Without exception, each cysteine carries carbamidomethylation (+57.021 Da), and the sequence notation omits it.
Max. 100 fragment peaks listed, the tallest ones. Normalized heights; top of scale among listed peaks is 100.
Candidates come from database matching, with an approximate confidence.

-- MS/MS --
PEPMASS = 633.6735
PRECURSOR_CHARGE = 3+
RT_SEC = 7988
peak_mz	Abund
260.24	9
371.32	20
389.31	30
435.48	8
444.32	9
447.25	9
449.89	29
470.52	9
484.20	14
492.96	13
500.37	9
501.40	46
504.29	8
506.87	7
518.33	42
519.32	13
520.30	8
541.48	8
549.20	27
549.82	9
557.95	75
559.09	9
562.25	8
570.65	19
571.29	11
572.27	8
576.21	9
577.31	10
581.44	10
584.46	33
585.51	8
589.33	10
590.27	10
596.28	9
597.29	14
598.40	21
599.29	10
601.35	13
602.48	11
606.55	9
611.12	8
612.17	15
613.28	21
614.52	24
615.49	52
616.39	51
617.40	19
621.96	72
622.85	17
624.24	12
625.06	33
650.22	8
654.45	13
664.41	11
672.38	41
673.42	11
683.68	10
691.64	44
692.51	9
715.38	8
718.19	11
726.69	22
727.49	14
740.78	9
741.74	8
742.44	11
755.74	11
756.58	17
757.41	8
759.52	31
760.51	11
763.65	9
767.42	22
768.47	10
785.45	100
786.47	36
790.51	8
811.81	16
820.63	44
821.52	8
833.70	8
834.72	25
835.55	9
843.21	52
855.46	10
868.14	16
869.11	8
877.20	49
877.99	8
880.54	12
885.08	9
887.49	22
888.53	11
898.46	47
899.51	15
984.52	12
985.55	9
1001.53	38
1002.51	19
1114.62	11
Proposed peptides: {"ITAADEAIINQQLEELK": 0.99}
Elemental formula: C82H139N21O30; Cleavages seen: 11 of 16; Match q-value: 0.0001; Observed mass: 1897.999 Da; Order not fixed by the main ion series: I1-T2, A3-E6, Q12-L13
Fragment ions: 260.24 y2 | 371.32 y3-H2O | 389.31 y3 | 444.32 a5 or y7²⁺ | 449.89 b9²⁺ | 501.40 y8²⁺ | 506.87 b10²⁺ | 518.33 y4 | 519.32 y4 isotope | 557.95 y9²⁺ | 601.35 b6 | 614.52 y10²⁺ | 672.38 b7 | 673.42 b7 isotope | 691.64 b13²⁺ | 742.44 y6-NH3 | 759.52 y6 | 760.51 y6 isotope | 767.42 b8-H2O | 768.47 b8-H2O isotope | 785.45 b8 | 786.47 b8 isotope | 820.63 b15²⁺ | 843.21 y15²⁺ | 877.20 b16²⁺ | 880.54 b9-H2O | 887.49 y7 | 888.53 y7 isotope | 898.46 b9 | 899.51 b9 isotope | 1001.53 y8 | 1002.51 y8 isotope | 1114.62 y9

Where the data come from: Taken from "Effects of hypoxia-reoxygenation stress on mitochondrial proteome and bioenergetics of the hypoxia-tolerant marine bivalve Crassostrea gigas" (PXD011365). The sample was taken from Magallana gigas. Sample conditions: material: gill mitochondria; extract: phosphoprotein-enriched mitochondrial proteins. Proteins were cut into peptides with trypsin. The data were collected using CID fragmentation. Low-resolution MS/MS; allow 0.5 m/z on fragment masses.